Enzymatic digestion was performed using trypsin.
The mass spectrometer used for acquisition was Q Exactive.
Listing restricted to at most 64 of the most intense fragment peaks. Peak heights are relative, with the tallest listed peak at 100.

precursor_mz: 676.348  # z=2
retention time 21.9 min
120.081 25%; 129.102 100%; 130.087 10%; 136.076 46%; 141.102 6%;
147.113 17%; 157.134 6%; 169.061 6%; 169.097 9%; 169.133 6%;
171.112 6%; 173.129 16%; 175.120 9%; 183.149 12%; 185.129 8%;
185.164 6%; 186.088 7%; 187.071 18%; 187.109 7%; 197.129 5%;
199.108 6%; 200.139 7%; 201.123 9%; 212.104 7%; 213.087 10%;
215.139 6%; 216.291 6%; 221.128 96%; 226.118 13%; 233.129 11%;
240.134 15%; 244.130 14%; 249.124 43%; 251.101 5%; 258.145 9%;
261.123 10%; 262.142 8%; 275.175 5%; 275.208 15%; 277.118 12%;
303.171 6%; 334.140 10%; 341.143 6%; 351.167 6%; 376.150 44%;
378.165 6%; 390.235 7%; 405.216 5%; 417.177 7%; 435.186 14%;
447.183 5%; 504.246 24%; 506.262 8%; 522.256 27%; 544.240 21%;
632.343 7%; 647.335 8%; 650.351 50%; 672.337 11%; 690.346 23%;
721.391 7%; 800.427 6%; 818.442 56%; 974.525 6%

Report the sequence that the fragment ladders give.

With m/z 676.348 and charge 2+, the precursor has a neutral mass of 1350.681 Da.

The y series is read from the C-terminus and starts from water plus a proton (19.018):
y1 147.113: +128.095 = K
y2 275.208: +128.095 = K
y3 390.235: +115.027 = D
y5 650.351: +260.116 = a gap consistent with L/I + M(+15.99), or P + Y
y6 721.391: +71.040 = A
y7 818.442: +97.051 = P
y(n) 974.525: +156.083 = a gap consistent with R, or G + V
Last y ion to MH+: 377.16 = residues not identified by this step

b ions in order from the N-terminus, measured from a proton (1.007):
b2 249.124: +248.117 = a gap consistent with F + T
b3 378.165: +129.041 = E
b4 435.186: +57.021 = G

From b 435.186, y 818.442 and the neutral mass: 99.07 = V

Reading, N- to C-terminus: <gap 248.117>EGVPA<gap 260.116>DKK (unresolved stretches are given as masses).

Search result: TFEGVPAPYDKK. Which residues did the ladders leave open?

248.117 Da is TF, whose residues add up to 248.116.
260.116 Da is PY, whose residues add up to 260.116.
Calculated mass 1350.682 Da; observed 1350.681 Da.

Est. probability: 99%
Peak annotations:
mz,ion
129.102,y1-18
221.128,a2
818.442,y7
650.351,y5
136.076,imm Y
376.150,int(PYD)
249.124,b2
120.081,imm F
504.246,int(PYDK)
544.240,int(PAPYD)
187.071,int(EG)
147.113,y1
275.208,y2
435.186,b4
244.130,int(DK)
277.118,int(FE)
672.337,int(PAPYDK)
233.129,int(PY-28)
130.087,y1-17
334.140,int(FEG)
261.123,int(PY)
169.097,int(PA)
417.177,b4-18
721.391,y6
632.343,y5-18
390.235,y3
169.061,int(EG-18)
800.427,y7-18
169.133,int(VP-28)
378.165,b3
141.102,int(PA-28)
974.525,y9
197.129,int(VP)